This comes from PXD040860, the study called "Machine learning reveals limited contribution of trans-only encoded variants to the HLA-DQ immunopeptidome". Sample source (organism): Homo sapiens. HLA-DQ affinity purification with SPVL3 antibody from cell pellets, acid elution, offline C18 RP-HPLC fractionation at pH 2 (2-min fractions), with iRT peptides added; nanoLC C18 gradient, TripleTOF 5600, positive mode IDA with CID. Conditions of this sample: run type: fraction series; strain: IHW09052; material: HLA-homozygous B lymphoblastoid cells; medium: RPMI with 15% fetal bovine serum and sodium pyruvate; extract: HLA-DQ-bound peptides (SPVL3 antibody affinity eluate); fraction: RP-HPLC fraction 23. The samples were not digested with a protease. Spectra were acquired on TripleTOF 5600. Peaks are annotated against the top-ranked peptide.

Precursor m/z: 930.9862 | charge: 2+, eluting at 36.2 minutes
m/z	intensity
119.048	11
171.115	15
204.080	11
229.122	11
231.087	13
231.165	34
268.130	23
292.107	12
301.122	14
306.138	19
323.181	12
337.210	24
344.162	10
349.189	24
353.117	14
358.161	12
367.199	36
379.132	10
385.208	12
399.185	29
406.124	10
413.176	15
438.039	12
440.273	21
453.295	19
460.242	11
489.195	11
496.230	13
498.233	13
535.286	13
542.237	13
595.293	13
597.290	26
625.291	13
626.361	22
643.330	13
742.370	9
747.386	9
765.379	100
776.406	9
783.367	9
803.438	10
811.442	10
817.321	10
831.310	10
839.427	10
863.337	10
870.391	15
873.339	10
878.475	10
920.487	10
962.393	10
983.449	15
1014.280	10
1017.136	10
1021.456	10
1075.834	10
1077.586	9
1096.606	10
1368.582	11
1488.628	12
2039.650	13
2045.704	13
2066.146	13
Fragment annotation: b3 (358.16); internal PAPT (367.20); internal PSTV (385.21); y4 (399.19); internal PAPTPA (535.29); b5 (542.24); y6 (597.29); b6-18 (625.29); b7 (742.37); y8 (765.38); y9 (878.48); b10 (1096.61)
Rank 1: DELPSTVQLLPAPTPAPD
Probability: 0.90
Mods: none; Elemental formula: C83H133N19O29; Precursor error: +3.3 ppm; Matched intensity: 29%; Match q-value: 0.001; Protein match: Proline-rich transmembrane protein 3 (PRRT3, Q5FWE3); Neutral mass: 1859.958 Da; Order taken from the database: D1-L3, P4-S5, T6-V7, Q8-L9, P11-A12, P13-T14, P15-D18